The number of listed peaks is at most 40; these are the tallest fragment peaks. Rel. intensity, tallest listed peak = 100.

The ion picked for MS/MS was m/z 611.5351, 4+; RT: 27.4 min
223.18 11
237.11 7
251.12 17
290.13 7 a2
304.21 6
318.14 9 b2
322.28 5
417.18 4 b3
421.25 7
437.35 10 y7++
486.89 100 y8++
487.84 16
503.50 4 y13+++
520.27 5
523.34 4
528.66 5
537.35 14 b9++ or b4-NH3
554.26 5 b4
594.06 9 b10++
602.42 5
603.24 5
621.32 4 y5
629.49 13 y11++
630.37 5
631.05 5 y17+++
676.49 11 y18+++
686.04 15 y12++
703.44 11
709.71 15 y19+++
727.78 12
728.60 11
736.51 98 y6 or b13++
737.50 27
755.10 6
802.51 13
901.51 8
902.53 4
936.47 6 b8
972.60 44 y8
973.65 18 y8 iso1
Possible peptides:
- WMVHGTSHHLGLDVHDC(cam)SQAR (very strong)
PTMs: carbamidomethylation on C17; Explained intensity: 67%; Bond coverage: 9 of 20; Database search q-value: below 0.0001; Residues whose order the peaks leave open: W1-M2, G5-H8, G11-D13, H15-D16, C17-R21

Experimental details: Biological source: Cutibacterium granulosum DSM 20700. Digestion was done with trypsin. Spectra were acquired by CID fragmentation; the instrument was Orbitrap Fusion Lumos. MS2 resolution: low (0.5 m/z tolerance).